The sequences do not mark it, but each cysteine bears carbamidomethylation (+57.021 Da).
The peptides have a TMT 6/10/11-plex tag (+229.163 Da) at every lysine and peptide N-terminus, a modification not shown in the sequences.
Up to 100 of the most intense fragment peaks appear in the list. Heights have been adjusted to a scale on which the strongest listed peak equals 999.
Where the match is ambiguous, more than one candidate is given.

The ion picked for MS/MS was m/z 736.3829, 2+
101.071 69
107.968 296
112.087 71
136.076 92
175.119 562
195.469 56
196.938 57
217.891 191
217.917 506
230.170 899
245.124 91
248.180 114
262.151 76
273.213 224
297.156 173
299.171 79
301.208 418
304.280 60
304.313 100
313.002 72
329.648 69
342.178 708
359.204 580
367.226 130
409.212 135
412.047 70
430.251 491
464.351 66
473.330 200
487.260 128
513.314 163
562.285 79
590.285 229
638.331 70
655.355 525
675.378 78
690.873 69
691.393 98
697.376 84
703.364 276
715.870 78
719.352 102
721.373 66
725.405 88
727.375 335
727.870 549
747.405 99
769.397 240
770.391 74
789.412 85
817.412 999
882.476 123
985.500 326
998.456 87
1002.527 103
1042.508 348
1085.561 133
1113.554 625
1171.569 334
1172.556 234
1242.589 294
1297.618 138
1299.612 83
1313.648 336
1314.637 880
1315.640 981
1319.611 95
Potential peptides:
  AECLNPAQPSR (prob. 99%)
Share of listed intensity explained: 61%
Residues whose order the peaks leave open: P6-A7
Ions assigned:
* 101.071 = immonium Q
* 112.087 = immonium R-NH3
* 175.119 = y1
* 230.170 = whole tag
* 245.124 = y2-NH3
* 262.151 = y2
* 273.213 = a1
* 297.156 = internal PAQ
* 301.208 = b1
* 342.178 = y3-NH3
* 359.204 = y3
* 430.251 = b2
* 487.260 = y4
* 562.285 = a3
* 590.285 = b3
* 638.331 = y6-NH3
* 655.355 = y6
* 703.364 = b4
* 727.375 = prec-H2O(2+)
* 727.870 = prec-NH3(2+)
* 769.397 = y7
* 789.412 = a5
* 817.412 = b5
* 882.476 = y8
* 985.500 = b7
* 1042.508 = y9
* 1085.561 = a8
* 1113.554 = b8
* 1171.569 = y10
* 1297.618 = b10

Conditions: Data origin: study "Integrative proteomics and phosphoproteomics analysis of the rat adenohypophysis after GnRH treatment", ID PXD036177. Species sampled: Rattus norvegicus. Sample details: material: adenohypophysis; multiplexed conditions: negative control and GnRH (gonadorelin) treated. Enzyme: trypsin. Instrument: Q Exactive HF (fragmentation by HCD).